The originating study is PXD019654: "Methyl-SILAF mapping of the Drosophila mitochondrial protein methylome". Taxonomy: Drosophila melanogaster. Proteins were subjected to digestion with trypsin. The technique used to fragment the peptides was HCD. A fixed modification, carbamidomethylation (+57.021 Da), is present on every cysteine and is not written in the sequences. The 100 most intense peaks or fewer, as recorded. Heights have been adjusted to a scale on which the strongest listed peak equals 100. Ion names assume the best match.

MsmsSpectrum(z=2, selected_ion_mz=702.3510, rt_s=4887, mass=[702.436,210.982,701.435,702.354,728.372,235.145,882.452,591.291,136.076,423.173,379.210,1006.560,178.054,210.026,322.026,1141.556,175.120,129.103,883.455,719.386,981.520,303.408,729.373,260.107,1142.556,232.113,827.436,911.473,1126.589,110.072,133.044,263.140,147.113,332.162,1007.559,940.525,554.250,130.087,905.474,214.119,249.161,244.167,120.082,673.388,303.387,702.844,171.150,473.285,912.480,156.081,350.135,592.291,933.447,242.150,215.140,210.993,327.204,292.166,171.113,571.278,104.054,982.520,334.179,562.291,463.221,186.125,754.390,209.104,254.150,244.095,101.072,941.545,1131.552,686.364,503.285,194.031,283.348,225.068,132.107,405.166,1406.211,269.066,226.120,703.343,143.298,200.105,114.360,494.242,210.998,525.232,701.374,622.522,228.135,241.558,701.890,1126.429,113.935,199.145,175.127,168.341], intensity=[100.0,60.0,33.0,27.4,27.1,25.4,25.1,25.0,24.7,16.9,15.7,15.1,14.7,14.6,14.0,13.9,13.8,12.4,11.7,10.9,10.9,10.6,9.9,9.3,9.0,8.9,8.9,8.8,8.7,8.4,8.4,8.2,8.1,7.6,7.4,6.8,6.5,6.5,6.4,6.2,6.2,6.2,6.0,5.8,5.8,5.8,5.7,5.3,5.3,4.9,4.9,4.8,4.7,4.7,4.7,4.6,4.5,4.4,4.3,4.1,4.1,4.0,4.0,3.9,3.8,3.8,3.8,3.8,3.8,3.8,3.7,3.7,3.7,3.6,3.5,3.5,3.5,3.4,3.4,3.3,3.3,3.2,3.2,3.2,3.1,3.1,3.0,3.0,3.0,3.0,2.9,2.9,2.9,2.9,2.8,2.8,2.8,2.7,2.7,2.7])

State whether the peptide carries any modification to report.
No reportable modification.

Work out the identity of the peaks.
175.120 = y1, 379.210 = y3, 494.242 = y4, 591.291 = y5, 719.386 = y6, 882.452 = y7, 981.520 = y8, 1141.556 = y9, 571.278 = y9^2+, 263.140 = b2, 423.173 = b3, 405.166 = b3-H2O, 235.145 = a2, 120.082 = F immonium, 133.044 = C(cam) immonium, 136.076 = Y immonium, 592.291 = y5 iso1, 883.455 = y7 iso1, 982.520 = y8 iso1, 1142.556 = y9 iso1

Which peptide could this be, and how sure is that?
* YVCVYKPDGFR - 90%

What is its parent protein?
Mucin 26B (Muc26B, Q9VMG7), residues 41 to 51.

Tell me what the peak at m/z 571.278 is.
It is y9^2+ at m/z 571.278: the last 9 residues (CVYKPDGFR), charge 2+.

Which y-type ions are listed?
y1, y3, y4, y5, y6, y7, y8 and y9.